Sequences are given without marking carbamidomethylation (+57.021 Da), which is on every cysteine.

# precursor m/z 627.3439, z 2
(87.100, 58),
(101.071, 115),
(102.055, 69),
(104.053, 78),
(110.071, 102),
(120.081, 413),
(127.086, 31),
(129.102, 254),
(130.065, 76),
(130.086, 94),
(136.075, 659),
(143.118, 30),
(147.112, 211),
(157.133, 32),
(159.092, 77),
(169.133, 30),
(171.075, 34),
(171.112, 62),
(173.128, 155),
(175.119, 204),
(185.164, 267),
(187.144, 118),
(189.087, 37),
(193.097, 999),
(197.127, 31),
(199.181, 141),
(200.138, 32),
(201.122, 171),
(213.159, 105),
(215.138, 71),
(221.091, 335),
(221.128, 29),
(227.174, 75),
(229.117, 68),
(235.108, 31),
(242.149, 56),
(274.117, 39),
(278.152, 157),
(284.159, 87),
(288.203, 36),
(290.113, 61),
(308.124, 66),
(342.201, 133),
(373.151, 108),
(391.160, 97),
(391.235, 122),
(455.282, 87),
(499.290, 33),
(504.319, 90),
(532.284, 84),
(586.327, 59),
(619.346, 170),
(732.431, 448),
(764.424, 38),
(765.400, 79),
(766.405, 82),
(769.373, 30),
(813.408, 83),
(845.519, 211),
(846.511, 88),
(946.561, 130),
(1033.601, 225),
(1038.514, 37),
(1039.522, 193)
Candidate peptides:
  GYSTILDILMK, confident
Molecular formula: C57H96N12O17S; Calculated mass: 1252.6737 Da; Backbone bonds with an ion: 9 of 10; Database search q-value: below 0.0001; Neutral mass: 1252.673 Da; Residues the ladder does not order: G1-Y2
Peak labels: 147.11: y1, 278.15: y2, 391.24: y3, 504.32: y4, 619.35: y5, 732.43: y6, 845.52: y7, 946.56: y8, 1033.60: y9, 221.09: b2, 308.12: b3, 129.10: y1-H2O, 130.09: y1-NH3, 290.11: b3-H2O, 391.16: b4-H2O, 193.10: a2, 171.08: internal ST-H2O, 187.14: internal TI-CO, 189.09: internal ST, 197.13: internal TI-H2O, 199.18: internal IL-CO, 201.12: internal LD-CO, 215.14: internal TI, 227.17: internal IL, 229.12: internal LD, 342.20: internal ILD, 455.28: internal ILDI, 104.05: immonium M, 136.08: immonium Y

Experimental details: In terms of species, the sample is from Nasonia vitripennis. The digest was prepared with trypsin. What were the spectra measured on? Q Exactive HF.